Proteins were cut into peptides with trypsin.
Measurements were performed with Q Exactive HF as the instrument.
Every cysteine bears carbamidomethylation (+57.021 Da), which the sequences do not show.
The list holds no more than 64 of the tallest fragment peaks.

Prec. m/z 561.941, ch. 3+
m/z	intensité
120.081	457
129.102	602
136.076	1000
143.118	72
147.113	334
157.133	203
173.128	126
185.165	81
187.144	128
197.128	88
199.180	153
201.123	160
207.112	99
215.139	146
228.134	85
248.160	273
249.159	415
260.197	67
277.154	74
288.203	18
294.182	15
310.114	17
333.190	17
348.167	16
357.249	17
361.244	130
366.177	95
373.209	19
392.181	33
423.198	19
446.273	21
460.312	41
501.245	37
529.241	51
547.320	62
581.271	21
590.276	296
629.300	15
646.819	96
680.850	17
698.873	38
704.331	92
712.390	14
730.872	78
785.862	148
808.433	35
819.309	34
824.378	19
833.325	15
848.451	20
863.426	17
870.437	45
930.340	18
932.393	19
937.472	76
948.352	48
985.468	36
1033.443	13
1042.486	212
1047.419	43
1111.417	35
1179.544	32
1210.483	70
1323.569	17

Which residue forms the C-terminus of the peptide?
Lysine, written K.

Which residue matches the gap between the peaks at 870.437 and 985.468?
With a residue mass of 115.027, aspartate (D) matches the gap of 115.031.

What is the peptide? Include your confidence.
LYDIHGDCSYVLTK
Estimated confidence: near certain, 99%

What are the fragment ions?
136.08 = Y immonium, 129.10 = y1-18, 249.16 = a2, 147.11 = y1, 590.28 = y10^2+, 248.16 = y2, 1042.49 = y9, 785.86 = y13^2+, 215.14 = internal-LT, 361.24 = y3, 187.14 = internal-LT-28, 646.82 = y11^2+, 366.18 = internal-DIH, 704.33 = y12^2+, 197.13 = internal-LT-18, 277.15 = b2, 529.24 = internal-YDIH, 870.44 = y7, 460.31 = y4, 985.47 = y8, 392.18 = b3, 1179.54 = y10, 581.27 = y10-18^2+, 423.20 = internal-DIHG, 1323.57 = b11, 310.11 = internal-HGD

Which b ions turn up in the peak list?
b2, b3 and b11.

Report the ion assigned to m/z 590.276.
The peak at m/z 590.276 is assigned to y10^2+, which represents the last 10 residues (HGDCSYVLTK), charge 2+.

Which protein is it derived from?
Mucin 5B, oligomeric mucus/gel-forming (A0A8C2PP52), residues 359 to 372 (other genes whose proteins hold it: 1).

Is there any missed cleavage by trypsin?
Missed cleavages: none.